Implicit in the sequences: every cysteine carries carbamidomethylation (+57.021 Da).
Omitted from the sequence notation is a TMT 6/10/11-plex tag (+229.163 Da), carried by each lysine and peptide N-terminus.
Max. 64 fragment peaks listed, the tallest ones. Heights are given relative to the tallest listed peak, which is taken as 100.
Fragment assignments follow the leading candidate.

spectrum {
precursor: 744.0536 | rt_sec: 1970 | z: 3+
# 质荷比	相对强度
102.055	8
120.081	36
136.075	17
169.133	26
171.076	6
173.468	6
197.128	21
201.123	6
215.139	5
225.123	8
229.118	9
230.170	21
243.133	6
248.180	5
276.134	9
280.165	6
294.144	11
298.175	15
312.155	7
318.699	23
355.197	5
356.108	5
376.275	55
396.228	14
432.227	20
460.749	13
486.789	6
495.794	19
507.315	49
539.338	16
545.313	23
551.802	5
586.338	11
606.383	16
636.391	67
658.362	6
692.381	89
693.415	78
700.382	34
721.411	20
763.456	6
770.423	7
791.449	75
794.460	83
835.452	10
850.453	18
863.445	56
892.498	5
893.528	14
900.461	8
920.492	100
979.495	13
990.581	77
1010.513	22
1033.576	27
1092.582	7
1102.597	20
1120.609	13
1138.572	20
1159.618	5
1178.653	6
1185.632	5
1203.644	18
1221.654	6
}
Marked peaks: 376.275 (y_1 +K), 507.315 (y_2 +M), 606.383 (y_3 +V), 721.411 (y_4 +D), 850.453 (y_5 +E), 979.495 (y_6 +E), 1092.582 (y_7 +L), 586.338 (b_3 +QLD), 700.382 (b_4 +N), 863.445 (b_5 +Y), 1010.513 (b_6 +F), 1138.572 (b_7 +Q), 835.452 (a_5), 102.055 (E immonium), 120.081 (F immonium), 136.075 (Y immonium), 230.170 (cleaved tag)
Leading candidate: QLDNYFQLEEDVMK
Conf.: 0.99
Formula: C94[13C]8H158N20[15N]2O31S
Theoretical neutral mass: 2229.1393 Da
Precursor mass error: -0.2 ppm
Explained intensity: 29%
Backbone bonds with an ion: 11 of 13
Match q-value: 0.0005
Order not shown by the fragments: Q1-D3

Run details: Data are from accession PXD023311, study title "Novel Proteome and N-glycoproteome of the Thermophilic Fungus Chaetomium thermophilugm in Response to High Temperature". The sample derives from Thermochaetoides thermophila. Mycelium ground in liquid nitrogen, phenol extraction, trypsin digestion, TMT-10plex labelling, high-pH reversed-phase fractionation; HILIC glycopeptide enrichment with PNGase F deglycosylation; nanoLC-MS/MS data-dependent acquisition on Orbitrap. The sample: strain: CGMCC 3.17990; material: mycelium; medium: CCM medium; time: 3 days growth; temperature: 30, 50 and 55 °C mixed in one TMT set; fraction: 11. The enzyme used for digestion was trypsin. Acquired on Q Exactive Plus with HCD.